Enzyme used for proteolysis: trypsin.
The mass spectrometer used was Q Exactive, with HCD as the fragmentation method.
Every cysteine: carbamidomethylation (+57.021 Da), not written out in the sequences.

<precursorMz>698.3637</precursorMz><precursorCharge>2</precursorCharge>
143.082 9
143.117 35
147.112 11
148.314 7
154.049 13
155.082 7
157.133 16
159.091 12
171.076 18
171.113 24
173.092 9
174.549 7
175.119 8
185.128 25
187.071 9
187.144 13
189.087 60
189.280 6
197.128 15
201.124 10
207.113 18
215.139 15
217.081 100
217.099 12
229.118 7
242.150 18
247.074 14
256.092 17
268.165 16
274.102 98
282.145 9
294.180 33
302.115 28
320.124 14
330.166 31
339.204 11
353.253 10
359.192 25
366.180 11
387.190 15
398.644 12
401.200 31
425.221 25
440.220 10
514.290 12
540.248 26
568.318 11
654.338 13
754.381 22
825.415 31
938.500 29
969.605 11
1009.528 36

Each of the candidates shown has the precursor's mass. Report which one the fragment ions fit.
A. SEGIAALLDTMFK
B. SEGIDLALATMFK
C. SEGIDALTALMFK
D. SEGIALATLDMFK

The answer is D. The b and y ions that match come to 9 for A, 7 for B, 7 for C and 11 for D.

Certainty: confident
Ions assigned: 143.117: int GI-CO, 147.112: y1, 155.082: int AT-H2O, 157.133: int IA-CO, 171.113: int GI, 173.092: int AT, 185.128: int IA, 187.071: int EG, 187.144: int TL-CO, 189.087: a2, 197.128: int TL-H2O, 201.124: int LD-CO, 215.139: int TL, 217.081: b2, 229.118: int LD, 242.150: int GIA, 247.074: int DM, 256.092: b3-H2O, 274.102: b3, 294.180: y2, 330.166: int TLD, 359.192: a4, 387.190: b4, 401.200: int ATLD, 425.221: y3, 540.248: y4, 754.381: y6, 825.415: y7, 938.500: y8, 1009.528: y9